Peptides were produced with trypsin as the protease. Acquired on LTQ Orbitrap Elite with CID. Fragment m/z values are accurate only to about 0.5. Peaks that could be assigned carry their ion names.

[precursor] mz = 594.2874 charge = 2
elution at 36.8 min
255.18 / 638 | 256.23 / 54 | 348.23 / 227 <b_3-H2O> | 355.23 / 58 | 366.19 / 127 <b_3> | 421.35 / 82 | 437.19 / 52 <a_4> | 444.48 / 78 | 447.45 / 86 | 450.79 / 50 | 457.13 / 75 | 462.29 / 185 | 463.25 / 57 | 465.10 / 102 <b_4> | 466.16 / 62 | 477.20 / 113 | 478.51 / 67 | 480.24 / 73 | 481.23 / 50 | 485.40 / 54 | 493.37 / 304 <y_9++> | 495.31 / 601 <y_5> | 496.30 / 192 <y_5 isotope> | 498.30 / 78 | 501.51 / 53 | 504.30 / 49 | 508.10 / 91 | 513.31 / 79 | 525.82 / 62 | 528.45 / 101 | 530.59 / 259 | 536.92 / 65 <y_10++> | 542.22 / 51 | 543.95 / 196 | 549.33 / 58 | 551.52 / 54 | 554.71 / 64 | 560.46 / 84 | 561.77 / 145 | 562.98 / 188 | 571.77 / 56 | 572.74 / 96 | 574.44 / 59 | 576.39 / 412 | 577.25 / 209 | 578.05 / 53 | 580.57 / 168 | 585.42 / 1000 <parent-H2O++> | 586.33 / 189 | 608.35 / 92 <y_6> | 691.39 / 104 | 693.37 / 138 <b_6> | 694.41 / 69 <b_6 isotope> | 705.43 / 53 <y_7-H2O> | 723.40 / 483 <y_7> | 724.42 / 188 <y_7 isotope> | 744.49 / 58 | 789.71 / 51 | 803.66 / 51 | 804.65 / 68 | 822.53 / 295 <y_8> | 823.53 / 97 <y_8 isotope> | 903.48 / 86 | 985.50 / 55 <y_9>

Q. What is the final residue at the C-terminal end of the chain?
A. Lysine (K)

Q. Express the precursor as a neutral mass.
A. Computed: 1186.560 Da. Method: (m/z − 1.00728) × 2.

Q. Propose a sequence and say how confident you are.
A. DSYVDIPGHGK
Confidence: 99%
Runners-up: none close

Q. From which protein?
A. LCP family protein (ywtF_1, A0A9Q7SVT2), residues 96 to 106; number of other genes with the same peptide: 1.